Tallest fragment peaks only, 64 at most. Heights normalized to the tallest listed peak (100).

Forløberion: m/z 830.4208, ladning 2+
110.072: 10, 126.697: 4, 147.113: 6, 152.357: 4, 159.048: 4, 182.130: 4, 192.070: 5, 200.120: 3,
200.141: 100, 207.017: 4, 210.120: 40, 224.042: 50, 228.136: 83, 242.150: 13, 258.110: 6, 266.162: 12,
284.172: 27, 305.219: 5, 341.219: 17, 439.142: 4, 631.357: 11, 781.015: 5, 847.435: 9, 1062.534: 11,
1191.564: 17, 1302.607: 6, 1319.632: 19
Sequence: NIIQESQTDAYIHK, almost certain
PTMs: none; Molecular formula: C72H114N20O25; Theoretical neutral mass: 1658.8264 Da; Precursor error: +0.4 ppm; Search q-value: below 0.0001; From protein: Asparagine synthetase [glutamine-hydrolyzing] 1 (asnB, P54420); Residues: 565-578; Taxon: Bacillus subtilis; Measured neutral mass: 1658.827 Da; Stretches of unproven order: N1-I2, S6-Q7, T8-D9, A10-I12
Annotated peaks:
110.072: 10 [immonium H], 126.697: 4 [none], 147.113: 6 [y1], 152.357: 4 [none], 159.048: 4 [none], 182.130: 4 [none], 192.070: 5 [none], 200.120: 3 [none],
200.141: 100 [a2], 207.017: 4 [none], 210.120: 40 [b2-18], 224.042: 50 [none], 228.136: 83 [b2], 242.150: 13 [int. IQ], 258.110: 6 [int. QE], 266.162: 12 [y2-18],
284.172: 27 [y2], 305.219: 5 [none], 341.219: 17 [b3], 439.142: 4 [none], 631.357: 11 [y5], 781.015: 5 [none], 847.435: 9 [y7], 1062.534: 11 [y9],
1191.564: 17 [y10], 1302.607: 6 [y11-17], 1319.632: 19 [y11]

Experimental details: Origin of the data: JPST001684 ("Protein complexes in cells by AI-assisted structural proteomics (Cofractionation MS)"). The sample derives from Bacillus subtilis subsp. subtilis str. 168. Experimental condition: strain: 168. Protease: trypsin. Instrument of acquisition: Q Exactive.